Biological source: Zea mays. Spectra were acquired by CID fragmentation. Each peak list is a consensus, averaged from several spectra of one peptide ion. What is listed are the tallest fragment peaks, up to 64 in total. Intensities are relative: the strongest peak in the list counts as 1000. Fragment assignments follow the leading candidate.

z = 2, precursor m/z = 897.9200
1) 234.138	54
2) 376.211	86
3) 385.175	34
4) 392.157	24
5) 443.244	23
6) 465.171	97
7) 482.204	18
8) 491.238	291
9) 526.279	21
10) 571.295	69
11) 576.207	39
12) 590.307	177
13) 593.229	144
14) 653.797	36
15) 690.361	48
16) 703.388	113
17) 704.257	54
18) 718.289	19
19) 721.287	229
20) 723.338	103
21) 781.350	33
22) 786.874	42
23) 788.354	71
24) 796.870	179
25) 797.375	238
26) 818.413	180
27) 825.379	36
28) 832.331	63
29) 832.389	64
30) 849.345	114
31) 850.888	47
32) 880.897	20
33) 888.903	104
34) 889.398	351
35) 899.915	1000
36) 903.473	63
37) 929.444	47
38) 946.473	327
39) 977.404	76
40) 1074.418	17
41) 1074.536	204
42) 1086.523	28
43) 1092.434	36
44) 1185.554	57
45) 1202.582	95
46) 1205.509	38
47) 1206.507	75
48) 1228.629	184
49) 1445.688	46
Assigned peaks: y(2) (234.138) | y(4) (376.211) | internal QQQ (385.175) | b(4) (465.171) | y(5) (491.238) | b(5)-NH3 (576.207) | y(6) (590.307) | b(5) (593.229) | y(7) (703.388) | b(6)-NH3 (704.257) | b(6) (721.287) | y(13) 2+ (723.338) | y(14)-NH3 2+ (788.354) | y(14) 2+ (796.870) | y(14) 2+ isotope (797.375) | y(8) (818.413) | y(15) 2+ (832.389) | b(7) (849.345) | precursor-H2O 2+ (888.903) | precursor-NH3 2+ (889.398) | y(9)-NH3 (929.444) | y(9) (946.473) | b(8) (977.404) | b(9)-H2O (1074.418) | y(10) (1074.536) | b(9) (1092.434) | y(11)-NH3 (1185.554) | y(11) (1202.582) | b(10) (1205.509)
ID: MAFDQQQQDLVDAASK
How sure: almost certain
Mods: none
Elemental formula: C75H119N21O28S
Theoretical neutral mass: 1793.8254 Da
Cleavages seen: 13 of 15
Order not shown by the fragments: S15-K16